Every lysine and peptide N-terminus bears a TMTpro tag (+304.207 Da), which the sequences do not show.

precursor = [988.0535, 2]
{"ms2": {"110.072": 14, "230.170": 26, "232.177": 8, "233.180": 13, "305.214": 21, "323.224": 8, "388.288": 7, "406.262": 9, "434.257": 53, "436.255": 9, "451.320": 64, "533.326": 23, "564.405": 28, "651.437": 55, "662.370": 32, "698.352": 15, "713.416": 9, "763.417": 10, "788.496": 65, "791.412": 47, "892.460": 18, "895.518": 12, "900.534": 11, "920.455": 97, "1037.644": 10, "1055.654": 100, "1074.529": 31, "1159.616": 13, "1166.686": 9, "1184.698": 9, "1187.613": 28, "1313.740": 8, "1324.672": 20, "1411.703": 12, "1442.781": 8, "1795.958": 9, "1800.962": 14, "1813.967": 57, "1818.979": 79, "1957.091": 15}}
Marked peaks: y7 (1055.654); b5 (920.455); y4 (788.496); y1 (451.320); y3 (651.437); b1 (434.257); b4 (791.412); b3 (662.370); b7 (1074.529); y2 (564.405); b8 (1187.613); b2 (533.326); tag ion (305.214); b9 (1324.672); a5 (892.460); imm. H (110.072); a8 (1159.616); b10 (1411.703); a4 (763.417); y7-H2O (1037.644); y8 (1184.698); y8-H2O (1166.686); a1 (406.262); y9 (1313.740); y10 (1442.781)
Candidates, best first: {"EVEEEPGIHSLK": 0.99}
Protein match: Hypoxia up-regulated protein 1 (HYOU1, Q9Y4L1); Organism: Homo sapiens; Order not fixed by the main ion series: P6-G7

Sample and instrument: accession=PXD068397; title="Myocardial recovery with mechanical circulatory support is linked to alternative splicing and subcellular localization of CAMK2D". Organism: Homo sapiens. The proteins were cleaved with trypsin. Spectra were acquired on Q Exactive HF-X. Charge deconvolution was applied to those fragments whose charge was readable.